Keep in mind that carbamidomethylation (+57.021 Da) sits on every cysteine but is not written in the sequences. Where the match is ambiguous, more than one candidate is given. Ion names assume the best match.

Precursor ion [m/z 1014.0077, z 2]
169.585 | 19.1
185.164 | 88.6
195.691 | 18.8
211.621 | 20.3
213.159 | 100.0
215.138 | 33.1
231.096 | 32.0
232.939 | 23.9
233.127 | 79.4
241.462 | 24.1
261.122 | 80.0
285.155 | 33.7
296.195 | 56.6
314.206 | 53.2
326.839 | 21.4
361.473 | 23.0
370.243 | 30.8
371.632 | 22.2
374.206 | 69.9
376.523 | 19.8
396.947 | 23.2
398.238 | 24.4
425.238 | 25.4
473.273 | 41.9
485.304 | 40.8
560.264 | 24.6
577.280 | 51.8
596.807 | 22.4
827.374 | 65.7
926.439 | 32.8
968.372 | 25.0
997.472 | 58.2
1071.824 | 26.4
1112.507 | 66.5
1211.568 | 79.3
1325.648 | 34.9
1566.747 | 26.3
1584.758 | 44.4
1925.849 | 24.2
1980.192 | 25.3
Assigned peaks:
577.280 y(5)
827.374 y(7)
926.439 y(8)
997.472 y(9)
1112.507 y(10)
1211.568 y(11)
1584.758 y(14)
213.159 b(2)
314.206 b(3)
1566.747 y(14)-H2O
296.195 b(3)-H2O
425.238 b(4)-H2O
185.164 a(2)
215.138 int LT
231.096 int TE
233.127 int PY-CO
261.122 int PY
374.206 int PYL
473.273 int PYLV
Putative peptide: VLTEPYLVDAVSYTEAEK
Estimated confidence: almost certain, 99%
Molecular formula: C92H143N19O32
Monoisotopic mass: 2026.0147 Da
Mass error: -6.8 ppm
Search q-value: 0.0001
Protein match: DUF4494 domain-containing protein (Fjoh_1872, A5FIR5)
Taxon: Flavobacterium johnsoniae
Neutral mass: 2026.001 Da
Residues the ladder does not order: V1-L2, P5-L7, S12-Y13, T14-K18

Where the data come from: The sample comes from Flavobacterium johnsoniae UW101. Experimental condition: strain: UW101; material: soluble fraction; extract: SDS-PAGE gel bands, trypsin digest. The protease used was trypsin. Data were collected on Orbitrap Fusion Lumos.